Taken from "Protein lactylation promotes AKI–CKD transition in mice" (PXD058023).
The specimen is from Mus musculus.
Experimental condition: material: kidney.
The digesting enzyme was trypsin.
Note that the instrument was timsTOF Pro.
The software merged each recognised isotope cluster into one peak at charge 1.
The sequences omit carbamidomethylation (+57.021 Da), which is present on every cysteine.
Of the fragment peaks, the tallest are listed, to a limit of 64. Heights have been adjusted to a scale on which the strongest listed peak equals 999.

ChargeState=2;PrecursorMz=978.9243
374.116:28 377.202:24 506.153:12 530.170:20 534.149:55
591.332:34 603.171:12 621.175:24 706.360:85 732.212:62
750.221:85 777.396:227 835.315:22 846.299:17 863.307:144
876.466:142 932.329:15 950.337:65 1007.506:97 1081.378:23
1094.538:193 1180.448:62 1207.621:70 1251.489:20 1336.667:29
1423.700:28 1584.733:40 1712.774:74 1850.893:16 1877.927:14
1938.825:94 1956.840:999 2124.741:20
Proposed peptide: DEECSELSMVADK[+86.0368]TEK [high]
Mods: hydroxyisobutyrylation on K13
Theoretical neutral mass: 1955.8340 Da
Error: +0.0 ppm
Backbone bonds with an ion: 12 of 15
Observed mass: 1955.834 Da
Assigned peaks:
ion	m/z
y3	377.202
y4	591.332
y5	706.360
y6	777.396
y7	876.466
y8	1007.506
y9	1094.538
y10	1207.621
y11	1336.667
y12	1423.700
y14	1712.774
b3	374.116
b4	534.149
b5	621.175
b6	750.221
b7	863.307
b8	950.337
b9	1081.378
b10	1180.448
b11	1251.489
b5-18	603.171
b6-18	732.212
b8-18	932.329
a4	506.153
a7	835.315
precursor	1956.840